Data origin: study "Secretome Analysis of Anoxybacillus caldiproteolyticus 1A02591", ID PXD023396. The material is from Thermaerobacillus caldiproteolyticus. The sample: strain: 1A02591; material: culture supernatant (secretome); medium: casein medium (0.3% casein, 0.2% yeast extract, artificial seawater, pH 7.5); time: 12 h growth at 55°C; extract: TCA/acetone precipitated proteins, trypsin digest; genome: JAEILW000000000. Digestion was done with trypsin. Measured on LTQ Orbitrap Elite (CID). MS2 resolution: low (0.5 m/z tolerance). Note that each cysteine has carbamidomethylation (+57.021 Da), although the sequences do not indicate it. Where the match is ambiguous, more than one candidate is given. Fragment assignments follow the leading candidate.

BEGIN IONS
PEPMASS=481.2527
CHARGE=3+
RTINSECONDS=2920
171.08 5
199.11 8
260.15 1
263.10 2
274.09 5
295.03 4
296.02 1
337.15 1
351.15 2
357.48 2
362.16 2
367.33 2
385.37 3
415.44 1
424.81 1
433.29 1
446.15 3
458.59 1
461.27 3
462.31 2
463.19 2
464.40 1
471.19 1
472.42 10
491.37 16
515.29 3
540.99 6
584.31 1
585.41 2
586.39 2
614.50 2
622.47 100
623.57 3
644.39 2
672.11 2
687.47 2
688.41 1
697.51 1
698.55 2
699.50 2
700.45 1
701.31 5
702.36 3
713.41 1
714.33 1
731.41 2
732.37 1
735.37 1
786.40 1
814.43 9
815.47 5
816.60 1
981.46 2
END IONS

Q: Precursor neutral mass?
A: Applying (m/z − 1.00728) × 3 yields 1440.736 Da.

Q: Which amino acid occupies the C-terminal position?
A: The residue is arginine (R).

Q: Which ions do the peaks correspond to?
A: 274.09 = y2 +VR; 385.37 = y7++; 491.37 = y9++ +PD; 622.47 = y11++ +YV; 199.11 = b2 +VV; 461.27 = b4 +YV; 171.08 = a2

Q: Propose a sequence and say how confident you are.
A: VVYVPDTHADAVR (0.99)